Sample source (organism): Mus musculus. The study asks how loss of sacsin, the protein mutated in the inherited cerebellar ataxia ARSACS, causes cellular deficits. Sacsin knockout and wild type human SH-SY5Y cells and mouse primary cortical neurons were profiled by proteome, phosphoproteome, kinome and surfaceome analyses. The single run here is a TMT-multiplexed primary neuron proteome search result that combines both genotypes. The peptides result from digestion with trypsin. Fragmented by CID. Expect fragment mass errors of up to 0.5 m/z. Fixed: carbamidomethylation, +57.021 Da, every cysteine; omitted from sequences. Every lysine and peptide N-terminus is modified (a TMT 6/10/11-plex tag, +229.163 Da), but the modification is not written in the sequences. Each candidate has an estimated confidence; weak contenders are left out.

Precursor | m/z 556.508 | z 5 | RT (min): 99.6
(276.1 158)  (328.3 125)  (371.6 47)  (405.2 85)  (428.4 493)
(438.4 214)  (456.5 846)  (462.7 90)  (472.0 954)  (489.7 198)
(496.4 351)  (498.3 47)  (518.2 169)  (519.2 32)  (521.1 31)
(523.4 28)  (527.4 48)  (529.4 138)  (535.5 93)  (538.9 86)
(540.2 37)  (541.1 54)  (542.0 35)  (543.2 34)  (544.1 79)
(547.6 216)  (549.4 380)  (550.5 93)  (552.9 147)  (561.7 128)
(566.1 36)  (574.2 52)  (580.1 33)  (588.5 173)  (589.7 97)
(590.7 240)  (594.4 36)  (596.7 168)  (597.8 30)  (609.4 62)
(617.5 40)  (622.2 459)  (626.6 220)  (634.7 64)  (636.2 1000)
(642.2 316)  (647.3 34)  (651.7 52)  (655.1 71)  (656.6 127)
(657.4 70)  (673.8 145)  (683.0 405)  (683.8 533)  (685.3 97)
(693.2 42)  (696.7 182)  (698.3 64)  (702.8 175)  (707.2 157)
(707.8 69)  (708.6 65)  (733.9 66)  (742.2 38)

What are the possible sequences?
RLTLYDIAHTPGVAADLSHIETR (99%)

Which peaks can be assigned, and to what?
683.8 y13++; 428.4 y7++; 496.4 b6++; 642.2 b16+++; 588.5 b8++; 518.2 y4+; 276.1 y2+; 328.3 y5++; 535.5 y15+++; 405.2 y3+; 733.9 y14++; 519.2 y4+ isotope

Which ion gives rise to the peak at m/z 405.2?
m/z: 405.2 | Ion: y3+ | Description: the last 3 residues (ETR), charge 1+